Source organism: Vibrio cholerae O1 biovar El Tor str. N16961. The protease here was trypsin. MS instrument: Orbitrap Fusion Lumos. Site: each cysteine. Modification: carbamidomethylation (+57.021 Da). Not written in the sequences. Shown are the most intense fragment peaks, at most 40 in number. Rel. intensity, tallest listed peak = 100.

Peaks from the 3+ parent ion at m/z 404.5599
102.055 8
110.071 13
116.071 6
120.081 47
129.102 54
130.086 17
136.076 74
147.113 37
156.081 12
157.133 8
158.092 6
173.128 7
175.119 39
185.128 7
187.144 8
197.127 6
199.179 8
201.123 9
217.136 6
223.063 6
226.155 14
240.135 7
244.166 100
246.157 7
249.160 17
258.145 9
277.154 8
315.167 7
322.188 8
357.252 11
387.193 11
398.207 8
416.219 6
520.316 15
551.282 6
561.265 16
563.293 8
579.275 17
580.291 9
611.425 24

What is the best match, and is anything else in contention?
KEGTYLYIPK
Posterior probability: 99%
Could also be: none

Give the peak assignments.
{"y(1)": 147.113, "y(2)": 244.166, "y(3)": 357.252, "y(4)": 520.316, "b(2)": 258.145, "b(3)": 315.167, "b(4)": 416.219, "b(5)": 579.275, "y(1)-H2O": 129.102, "y(1)-NH3": 130.086, "y(2)-H2O": 226.155, "b(2)-H2O": 240.135, "b(4)-H2O": 398.207, "b(5)-H2O": 561.265, "a(5)": 551.282, "int YL-CO": 249.160, "int YL": 277.154, "immonium E": 102.055, "immonium Y": 136.076}

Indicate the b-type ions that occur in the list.
b2, b3, b4 and b5.

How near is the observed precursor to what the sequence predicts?
The calculated value is m/z 404.5605, and the resulting error is -1.6 ppm.

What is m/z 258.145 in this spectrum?
At m/z 258.145 the ion is b(2), which denotes the first 2 residues (KE), charge 1+.

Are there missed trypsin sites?
n = 1; after K1.